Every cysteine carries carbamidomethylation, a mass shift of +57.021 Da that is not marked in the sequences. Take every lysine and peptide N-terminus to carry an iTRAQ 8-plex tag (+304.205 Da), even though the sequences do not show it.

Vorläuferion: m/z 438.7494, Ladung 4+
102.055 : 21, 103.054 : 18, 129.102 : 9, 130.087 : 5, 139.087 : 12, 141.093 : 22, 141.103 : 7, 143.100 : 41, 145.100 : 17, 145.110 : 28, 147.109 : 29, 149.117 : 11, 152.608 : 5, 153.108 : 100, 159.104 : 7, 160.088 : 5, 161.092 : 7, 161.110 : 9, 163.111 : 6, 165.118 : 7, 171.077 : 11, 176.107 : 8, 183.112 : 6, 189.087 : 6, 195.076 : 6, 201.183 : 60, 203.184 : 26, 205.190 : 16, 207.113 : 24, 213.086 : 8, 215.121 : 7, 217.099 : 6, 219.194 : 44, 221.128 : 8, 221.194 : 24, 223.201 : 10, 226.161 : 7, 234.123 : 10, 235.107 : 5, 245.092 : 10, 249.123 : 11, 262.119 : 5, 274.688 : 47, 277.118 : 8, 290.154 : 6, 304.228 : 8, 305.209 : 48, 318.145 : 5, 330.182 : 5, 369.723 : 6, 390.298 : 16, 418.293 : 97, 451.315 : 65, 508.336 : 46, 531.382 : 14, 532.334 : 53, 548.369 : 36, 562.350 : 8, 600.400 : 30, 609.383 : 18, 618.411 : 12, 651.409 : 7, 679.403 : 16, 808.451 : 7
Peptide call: LNFETSFTGK
Estimated confidence: 99%
Modifications: only the fixed ones
Calculated mass: 1750.9715 Da
Precursor error: -1.7 ppm
Matched intensity: 33%
Taxon: Microcystis aeruginosa
Order not shown by the fragments: T5-F7
Annotated peaks: imm(E) at 102.06 | y1^2 at 226.16 | tag ion at 305.21 | y4-H2O^2 at 369.72 | a1 at 390.30 | b1 at 418.29 | y1 at 451.32 | y2 at 508.34 | b2 at 532.33 | y3 at 609.38 | a3 at 651.41 | b3 at 679.40 | b4 at 808.45

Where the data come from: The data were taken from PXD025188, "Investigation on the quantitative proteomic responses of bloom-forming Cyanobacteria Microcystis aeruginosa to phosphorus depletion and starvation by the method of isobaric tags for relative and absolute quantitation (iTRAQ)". Source organism: Microcystis aeruginosa. Recorded for this sample: strain: FACHB-905; material: cells; medium: BG-11 with varied phosphorus; time: 7 days; mixed conditions: phosphorus 5.4 mg/L (2 replicates), 0.054 mg/L (3 replicates), 0 mg/L (3 replicates); fraction: SCX fraction 7. Digestion was done with trypsin. Acquisition: HCD on Q Exactive HF.